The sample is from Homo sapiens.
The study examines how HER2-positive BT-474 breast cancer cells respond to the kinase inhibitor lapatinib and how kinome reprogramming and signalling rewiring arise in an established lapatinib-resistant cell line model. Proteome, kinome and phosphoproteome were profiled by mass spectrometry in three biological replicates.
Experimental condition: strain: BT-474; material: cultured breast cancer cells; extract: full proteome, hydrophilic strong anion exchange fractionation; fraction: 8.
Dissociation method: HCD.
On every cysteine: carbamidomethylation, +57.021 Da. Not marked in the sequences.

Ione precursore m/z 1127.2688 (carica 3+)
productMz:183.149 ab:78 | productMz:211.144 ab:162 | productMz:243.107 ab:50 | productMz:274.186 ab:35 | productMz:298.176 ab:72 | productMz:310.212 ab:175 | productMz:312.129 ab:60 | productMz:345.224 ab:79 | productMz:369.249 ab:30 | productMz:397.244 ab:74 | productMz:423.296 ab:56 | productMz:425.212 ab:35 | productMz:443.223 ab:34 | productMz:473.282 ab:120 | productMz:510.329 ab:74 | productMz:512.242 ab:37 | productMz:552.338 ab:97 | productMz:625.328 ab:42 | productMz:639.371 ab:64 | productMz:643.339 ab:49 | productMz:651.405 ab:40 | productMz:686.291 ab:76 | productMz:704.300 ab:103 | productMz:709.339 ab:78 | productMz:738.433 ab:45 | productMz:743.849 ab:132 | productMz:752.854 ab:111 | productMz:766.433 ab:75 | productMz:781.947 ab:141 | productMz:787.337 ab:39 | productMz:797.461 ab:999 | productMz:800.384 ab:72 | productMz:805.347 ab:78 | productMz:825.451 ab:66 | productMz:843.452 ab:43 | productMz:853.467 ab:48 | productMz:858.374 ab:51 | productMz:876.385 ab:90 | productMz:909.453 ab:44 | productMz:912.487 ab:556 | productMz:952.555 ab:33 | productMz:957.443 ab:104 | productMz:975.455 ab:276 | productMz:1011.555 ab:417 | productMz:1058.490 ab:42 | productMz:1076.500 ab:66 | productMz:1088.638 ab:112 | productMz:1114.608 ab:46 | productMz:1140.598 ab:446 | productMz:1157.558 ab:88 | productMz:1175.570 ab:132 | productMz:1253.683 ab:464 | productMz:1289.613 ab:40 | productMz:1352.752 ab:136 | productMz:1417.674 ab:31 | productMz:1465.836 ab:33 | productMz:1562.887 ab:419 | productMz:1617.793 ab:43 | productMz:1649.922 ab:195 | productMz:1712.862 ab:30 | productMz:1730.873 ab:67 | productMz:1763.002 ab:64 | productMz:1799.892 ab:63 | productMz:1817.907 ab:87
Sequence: GGASGM[Oxidation]GGITAVTVNQSLLSPLVLEVDPNIQAVR
Estimated confidence: firm
Mods: oxidation on M6
Chemical formula: C145H247N41O49S
Calculated mass: 3378.7817 Da
Bond coverage: 21 of 33
Taxon: Homo sapiens
Precursor neutral mass: 3378.785 Da
Peak labels:
productMz:183.149 ab:78 ann:int. PL-CO | productMz:211.144 ab:162 ann:int. PL | productMz:243.107 ab:50 ann:int. NQ | productMz:274.186 ab:35 ann:y2 | productMz:298.176 ab:72 ann:int. LSP | productMz:310.212 ab:175 ann:int. PLV | productMz:312.129 ab:60 ann:b5-H2O | productMz:345.224 ab:79 ann:y3 | productMz:369.249 ab:30 ann:unknown | productMz:397.244 ab:74 ann:int. SPLV | productMz:423.296 ab:56 ann:int. PLVL | productMz:425.212 ab:35 ann:unknown | productMz:443.223 ab:34 ann:int. TVNQ | productMz:473.282 ab:120 ann:y4 | productMz:510.329 ab:74 ann:unknown | productMz:512.242 ab:37 ann:unknown | productMz:552.338 ab:97 ann:int. PLVLE | productMz:625.328 ab:42 ann:unknown | productMz:639.371 ab:64 ann:unknown | productMz:643.339 ab:49 ann:unknown | productMz:651.405 ab:40 ann:int. PLVLEV | productMz:686.291 ab:76 ann:b9-H2O | productMz:704.300 ab:103 ann:b9 | productMz:709.339 ab:78 ann:unknown | productMz:738.433 ab:45 ann:unknown | productMz:743.849 ab:132 ann:unknown | productMz:752.854 ab:111 ann:unknown | productMz:766.433 ab:75 ann:unknown | productMz:781.947 ab:141 ann:y14++ | productMz:787.337 ab:39 ann:b10-H2O | productMz:797.461 ab:999 ann:y7 | productMz:800.384 ab:72 ann:unknown | productMz:805.347 ab:78 ann:b10 | productMz:825.451 ab:66 ann:unknown | productMz:843.452 ab:43 ann:unknown | productMz:853.467 ab:48 ann:unknown | productMz:858.374 ab:51 ann:b11-H2O | productMz:876.385 ab:90 ann:b11 | productMz:909.453 ab:44 ann:unknown | productMz:912.487 ab:556 ann:y8 | productMz:952.555 ab:33 ann:unknown | productMz:957.443 ab:104 ann:b12-H2O | productMz:975.455 ab:276 ann:b12 | productMz:1011.555 ab:417 ann:y9 | productMz:1058.490 ab:42 ann:b13-H2O | productMz:1076.500 ab:66 ann:b13 | productMz:1088.638 ab:112 ann:unknown | productMz:1114.608 ab:46 ann:unknown | productMz:1140.598 ab:446 ann:y10 | productMz:1157.558 ab:88 ann:b14-H2O | productMz:1175.570 ab:132 ann:b14 | productMz:1253.683 ab:464 ann:y11 | productMz:1289.613 ab:40 ann:b15 | productMz:1352.752 ab:136 ann:y12 | productMz:1417.674 ab:31 ann:b16 | productMz:1465.836 ab:33 ann:y13 | productMz:1562.887 ab:419 ann:y14 | productMz:1617.793 ab:43 ann:b18 | productMz:1649.922 ab:195 ann:y15 | productMz:1712.862 ab:30 ann:b19-H2O | productMz:1730.873 ab:67 ann:b19 | productMz:1763.002 ab:64 ann:y16 | productMz:1799.892 ab:63 ann:b20-H2O | productMz:1817.907 ab:87 ann:b20